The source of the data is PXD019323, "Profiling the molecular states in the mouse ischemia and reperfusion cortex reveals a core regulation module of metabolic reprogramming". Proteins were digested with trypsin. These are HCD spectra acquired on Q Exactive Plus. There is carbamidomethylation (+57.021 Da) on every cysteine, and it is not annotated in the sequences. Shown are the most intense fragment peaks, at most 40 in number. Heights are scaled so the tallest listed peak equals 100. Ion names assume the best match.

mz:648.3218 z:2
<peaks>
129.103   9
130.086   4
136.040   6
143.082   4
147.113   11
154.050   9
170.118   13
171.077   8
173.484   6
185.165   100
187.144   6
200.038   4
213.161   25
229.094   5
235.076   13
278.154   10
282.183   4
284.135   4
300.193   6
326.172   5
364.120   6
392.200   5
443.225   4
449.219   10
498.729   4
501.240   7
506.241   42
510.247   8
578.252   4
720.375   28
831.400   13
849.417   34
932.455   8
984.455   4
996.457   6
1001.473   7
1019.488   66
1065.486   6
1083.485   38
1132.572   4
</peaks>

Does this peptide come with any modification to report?
Yes, the peptide is modified: oxidation on M4 and hydroxyisobutyrylation on K6.

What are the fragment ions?
y1 at 147.113, y2 at 278.154, y3 at 392.200, y4 at 449.219, y5 at 506.241, y6 at 720.375, y7 at 849.417, y8 at 996.457, y8²⁺ at 498.729, y9 at 1083.485, b2 at 213.161, b3 at 300.193, y1-H2O at 129.103, y1-NH3 at 130.086, y7-H2O at 831.400, y8-CH4SO at 932.455, y9-CH4SO at 1019.488, y10-CH4SO at 1132.572, b3-H2O at 282.183, b9-NH3 at 1001.473, b9-NH3²⁺ at 501.240, a2 at 185.165, internal-GGN at 229.094, internal-SM[Oxidation] at 235.076, internal-SM[Oxidation]E at 364.120, internal-K[hydroxyisobutyryl]GGN at 443.225, internal-SM[Oxidation]EK[hydroxyisobutyryl] at 578.252

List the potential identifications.
VISM[Oxidation]EK[hydroxyisobutyryl]GGNMK
Confidence: probable

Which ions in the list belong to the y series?
y1, y2, y3, y4, y5, y6, y7, y8 and y9.